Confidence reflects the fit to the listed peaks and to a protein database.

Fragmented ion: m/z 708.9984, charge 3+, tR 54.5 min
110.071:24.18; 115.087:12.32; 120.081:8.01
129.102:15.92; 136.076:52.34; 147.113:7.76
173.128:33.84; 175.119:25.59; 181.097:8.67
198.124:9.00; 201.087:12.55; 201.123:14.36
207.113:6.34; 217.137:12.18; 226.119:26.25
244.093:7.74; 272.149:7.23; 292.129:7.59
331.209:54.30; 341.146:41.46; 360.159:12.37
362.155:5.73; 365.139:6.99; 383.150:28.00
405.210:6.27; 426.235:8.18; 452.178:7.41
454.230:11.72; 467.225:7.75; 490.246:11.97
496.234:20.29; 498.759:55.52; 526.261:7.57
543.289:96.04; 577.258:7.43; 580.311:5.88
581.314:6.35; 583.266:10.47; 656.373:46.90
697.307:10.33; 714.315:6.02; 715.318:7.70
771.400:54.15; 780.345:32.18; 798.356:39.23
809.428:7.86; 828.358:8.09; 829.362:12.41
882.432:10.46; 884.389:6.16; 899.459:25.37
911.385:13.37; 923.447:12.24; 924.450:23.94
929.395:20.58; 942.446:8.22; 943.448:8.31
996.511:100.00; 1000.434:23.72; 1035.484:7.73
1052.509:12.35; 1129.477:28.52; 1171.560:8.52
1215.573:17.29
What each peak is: 110.071 -> immonium H | 173.128 -> int(LS-CO) | 175.119 -> y1+ | 198.124 -> int(PQ-CO) | 201.087 -> int(AE) | 201.123 -> int(LS) | 226.119 -> int(PQ) | 244.093 -> int(QD) | 272.149 -> y5++ | 331.209 -> y3+ | 341.146 -> int(PQD) | 365.139 -> b3-H2O+ | 383.150 -> b3+ | 454.230 -> int(PQDI) | 490.246 -> y9-NH3++ | 496.234 -> b4+ | 498.759 -> y9++ | 526.261 -> y5-NH3+ | 543.289 -> y5+ | 583.266 -> b5+ | 656.373 -> y6+ | 697.307 -> b7+ | 771.400 -> y7+ | 780.345 -> b8-H2O+ | 798.356 -> b8+ | 882.432 -> y8-NH3+ | 899.459 -> y8+ | 911.385 -> b9-H2O+ | 929.395 -> b9+ | 996.511 -> y9+ | 1000.434 -> b10+ | 1129.477 -> b11+
Best match: NMHLSGGTMAEPQDIPDGVR [99%]
Calculated monoisotopic mass: 2123.9728 Da
Precursor mass error: +0.3 ppm
Bond coverage: 14 of 19
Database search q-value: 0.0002
Precursor neutral mass: 2123.973 Da

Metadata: Digestion of the proteins employed trypsin. The instrument was Orbitrap Exploris 480, and the fragmentation method was HCD.